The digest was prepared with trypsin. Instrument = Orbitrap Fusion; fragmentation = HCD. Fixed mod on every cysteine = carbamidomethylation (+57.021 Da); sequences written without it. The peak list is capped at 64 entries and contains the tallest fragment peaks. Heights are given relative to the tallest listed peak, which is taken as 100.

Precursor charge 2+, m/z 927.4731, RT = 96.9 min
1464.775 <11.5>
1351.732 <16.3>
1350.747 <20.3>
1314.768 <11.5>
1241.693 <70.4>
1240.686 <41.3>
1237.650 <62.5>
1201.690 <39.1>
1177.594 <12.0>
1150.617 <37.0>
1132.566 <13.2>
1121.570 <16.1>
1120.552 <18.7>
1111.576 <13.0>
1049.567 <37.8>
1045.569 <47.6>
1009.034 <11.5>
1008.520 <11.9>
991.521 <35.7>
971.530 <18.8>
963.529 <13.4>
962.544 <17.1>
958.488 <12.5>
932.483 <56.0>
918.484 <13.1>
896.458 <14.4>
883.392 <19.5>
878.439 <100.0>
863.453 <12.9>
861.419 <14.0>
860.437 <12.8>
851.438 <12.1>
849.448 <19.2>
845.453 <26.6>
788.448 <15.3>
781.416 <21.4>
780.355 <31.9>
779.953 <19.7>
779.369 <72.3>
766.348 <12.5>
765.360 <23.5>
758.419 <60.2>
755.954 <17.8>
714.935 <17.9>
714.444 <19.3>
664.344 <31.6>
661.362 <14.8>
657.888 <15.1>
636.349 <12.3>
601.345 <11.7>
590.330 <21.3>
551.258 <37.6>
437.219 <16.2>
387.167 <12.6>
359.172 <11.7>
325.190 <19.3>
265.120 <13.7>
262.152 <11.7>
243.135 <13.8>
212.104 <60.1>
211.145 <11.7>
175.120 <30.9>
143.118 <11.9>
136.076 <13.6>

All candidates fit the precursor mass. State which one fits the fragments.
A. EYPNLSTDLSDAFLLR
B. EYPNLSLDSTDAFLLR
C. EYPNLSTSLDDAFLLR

The peptide is EYPNLSTSLDDAFLLR (C). b and y ion matches: 7 for A, 6 for B and 9 for C.

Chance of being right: 99%
Fragment ions: 136.076 (immonium Y), 175.120 (y1), 265.120 (a2), 781.416 (y14²⁺), 849.448 (y7), 962.544 (y8), 1049.567 (y9), 1150.617 (y10), 1237.650 (y11), 1350.747 (y12), 1464.775 (y13)